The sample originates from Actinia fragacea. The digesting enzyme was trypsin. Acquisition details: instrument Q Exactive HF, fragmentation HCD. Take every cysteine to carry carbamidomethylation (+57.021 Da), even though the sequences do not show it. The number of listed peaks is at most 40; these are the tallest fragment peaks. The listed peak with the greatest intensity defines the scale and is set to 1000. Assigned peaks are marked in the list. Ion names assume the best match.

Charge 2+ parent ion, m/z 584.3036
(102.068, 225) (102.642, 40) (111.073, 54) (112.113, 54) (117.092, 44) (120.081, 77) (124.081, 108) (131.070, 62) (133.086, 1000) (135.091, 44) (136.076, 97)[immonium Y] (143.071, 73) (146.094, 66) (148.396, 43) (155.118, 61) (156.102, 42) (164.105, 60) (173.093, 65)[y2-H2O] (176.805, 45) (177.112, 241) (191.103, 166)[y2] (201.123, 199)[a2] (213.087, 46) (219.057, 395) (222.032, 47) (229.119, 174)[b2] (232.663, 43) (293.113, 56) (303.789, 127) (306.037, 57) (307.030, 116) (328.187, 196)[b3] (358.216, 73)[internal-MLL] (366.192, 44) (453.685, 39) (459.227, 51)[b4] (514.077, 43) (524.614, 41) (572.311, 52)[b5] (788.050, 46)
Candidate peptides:
1. DLVMLLYETA (confidence 0.99)
Modified residues: none
Chemical formula: C53H86N10O17S
Mass error: +2.9 ppm
Cleavages seen: 5 of 9
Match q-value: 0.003
Protein match: Heat shock protein HSP 90-alpha-like (LOC116301725, A0A6P8IJR4)
Position in protein: 655-664
Precursor neutral mass: 1166.593 Da
Specificity: one end was not made by the enzyme